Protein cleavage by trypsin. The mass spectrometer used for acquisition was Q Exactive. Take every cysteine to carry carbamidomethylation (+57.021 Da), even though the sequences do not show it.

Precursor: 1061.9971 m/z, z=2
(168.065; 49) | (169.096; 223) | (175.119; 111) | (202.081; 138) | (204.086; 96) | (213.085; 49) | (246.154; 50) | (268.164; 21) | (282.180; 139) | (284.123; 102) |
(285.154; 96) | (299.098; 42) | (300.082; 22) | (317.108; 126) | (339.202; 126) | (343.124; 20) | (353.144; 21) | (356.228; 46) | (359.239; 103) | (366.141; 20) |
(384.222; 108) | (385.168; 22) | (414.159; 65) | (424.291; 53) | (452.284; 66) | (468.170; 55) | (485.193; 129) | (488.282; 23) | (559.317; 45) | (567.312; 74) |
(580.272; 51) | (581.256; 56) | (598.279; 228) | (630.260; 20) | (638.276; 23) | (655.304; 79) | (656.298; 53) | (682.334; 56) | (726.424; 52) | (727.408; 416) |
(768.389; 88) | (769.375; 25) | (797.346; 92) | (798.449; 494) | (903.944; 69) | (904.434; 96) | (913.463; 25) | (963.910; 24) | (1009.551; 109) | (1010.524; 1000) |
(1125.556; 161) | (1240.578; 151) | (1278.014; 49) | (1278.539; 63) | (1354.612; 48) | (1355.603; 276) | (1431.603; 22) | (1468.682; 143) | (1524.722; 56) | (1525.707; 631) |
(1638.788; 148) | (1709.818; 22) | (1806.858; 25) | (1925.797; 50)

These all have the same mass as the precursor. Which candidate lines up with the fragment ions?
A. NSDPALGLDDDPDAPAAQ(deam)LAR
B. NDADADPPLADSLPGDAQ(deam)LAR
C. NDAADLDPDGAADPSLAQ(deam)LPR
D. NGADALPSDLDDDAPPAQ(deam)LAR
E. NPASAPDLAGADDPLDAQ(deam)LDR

It is A, NSDPALGLDDDPDAPAAQ(deam)LAR.

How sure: 0.99
Labelled peaks: 175.119 is y1 +R, 246.154 is y2 +A, 359.239 is y3 +L, 488.282 is y4 +Q(deam), 559.317 is y5 +A, 727.408 is y7 +PA, 798.449 is y8 +A, 913.463 is y9 +D, 1010.524 is y10 +P, 1125.556 is y11 +D, 1240.578 is y12 +D, 1355.603 is y13 +D, 1468.682 is y14 +L, 1525.707 is y15 +G, 1638.788 is y16 +L, 1709.818 is y17 +A, 1806.858 is y18 +P, 903.944 is y18²⁺, 202.081 is b2 +NS, 317.108 is b3 +D, 414.159 is b4 +P, 485.193 is b5 +A, 598.279 is b6 +L, 655.304 is b7 +G, 768.389 is b8 +L, 299.098 is b3-H2O, 300.082 is b3-NH3, 468.170 is b5-NH3, 580.272 is b6-H2O, 581.256 is b6-NH3, 638.276 is b7-NH3, 169.096 is internal PA, 213.085 is internal DP, 282.180 is internal PAL, 284.123 is internal DPA, 339.202 is internal PALG, 452.284 is internal PALGL, 567.312 is internal PALGLD